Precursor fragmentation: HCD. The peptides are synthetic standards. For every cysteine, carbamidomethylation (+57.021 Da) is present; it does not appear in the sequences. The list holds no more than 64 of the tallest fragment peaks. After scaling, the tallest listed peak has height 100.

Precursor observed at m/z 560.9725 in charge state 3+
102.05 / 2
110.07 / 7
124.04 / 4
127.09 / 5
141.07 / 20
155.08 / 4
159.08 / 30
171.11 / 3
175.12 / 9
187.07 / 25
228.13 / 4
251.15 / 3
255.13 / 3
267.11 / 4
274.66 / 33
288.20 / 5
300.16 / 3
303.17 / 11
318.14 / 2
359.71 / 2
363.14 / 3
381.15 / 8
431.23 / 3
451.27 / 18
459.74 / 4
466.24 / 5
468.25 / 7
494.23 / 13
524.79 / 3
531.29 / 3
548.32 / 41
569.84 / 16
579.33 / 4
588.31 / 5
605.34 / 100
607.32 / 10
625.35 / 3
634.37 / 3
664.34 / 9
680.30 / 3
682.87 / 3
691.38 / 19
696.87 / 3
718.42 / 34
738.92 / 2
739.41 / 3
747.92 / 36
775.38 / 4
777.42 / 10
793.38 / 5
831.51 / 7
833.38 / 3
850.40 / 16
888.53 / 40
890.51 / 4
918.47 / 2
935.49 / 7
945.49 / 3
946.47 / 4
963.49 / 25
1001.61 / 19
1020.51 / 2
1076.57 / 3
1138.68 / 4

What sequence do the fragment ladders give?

For precursor m/z 560.9725 and charge 3+: neutral mass 1679.896 Da.

y ladder (C-terminus first), start = water + proton (19.018):
y1 175.12: +156.10 = R
y2 288.20: +113.08 = L/I
y3 451.27: +163.07 = Y
y4 548.32: +97.05 = P
y5 605.34: +57.02 = G
y6 718.42: +113.08 = L/I
y7 831.51: +113.09 = L/I
y8 888.53: +57.02 = G
y9 1001.61: +113.08 = L/I
y10 1138.68: +137.07 = H
The last y ion falls 542.22 short of MH+, which corresponds to a gap, left open

Starting from a proton (1.007), the b series reads from the N-terminus:
b 187.07: +186.06 = perhaps W, or A + D, or E + G (order unknown)
b 300.16: +113.09 = L/I
b 680.30: +380.14 = a gap, left open
b 793.38: +113.08 = L/I
b 850.40: +57.02 = G
b 963.49: +113.09 = L/I
b 1076.57: +113.08 = L/I

Across the two ladders, b 300.16 to the complement of y 1138.68: 243.07 = perhaps D + Q, or E + N (order unknown)

That gives <gap 186.06>L<gap 243.07>HLGLLGPYLR; these steps do not settle the rest. Mass does not tell L from I, so L stands for either.

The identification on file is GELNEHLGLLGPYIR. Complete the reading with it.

186.06: GE, 186.064 by calculation
243.07: NE, 243.086 by calculation
Total: 1679.900 Da calculated, 1679.896 Da from the precursor.

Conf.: 0.99
Fragment assignments:
102.05  immonium E
110.07  immonium H
127.09  internal GP-CO
155.08  internal GP
159.08  a2
171.11  internal LG
175.12  y1
187.07  b2
228.13  internal LN
251.15  internal HL
267.11  internal EH
274.66  y4^2
288.20  y2
300.16  b3
303.17  y5^2
318.14  internal GPY
359.71  y6^2
363.14  internal NEH-H2O
381.15  internal NEH
451.27  y3
494.23  internal LNEH
531.29  y4-NH3
548.32  y4
569.84  y10^2
588.31  y5-NH3
605.34  y5
607.32  b12-NH3^2
625.35  y11-H2O^2
634.37  y11^2
680.30  b6
682.87  y12-NH3^2
691.38  y12^2
718.42  y6
738.92  y13-H2O^2
739.41  y13-NH3^2
747.92  y13^2
775.38  b7-H2O
793.38  b7
831.51  y7
833.38  b8-NH3
850.40  b8
888.53  y8
935.49  a9
963.49  b9
1001.61  y9
1076.57  b10
1138.68  y10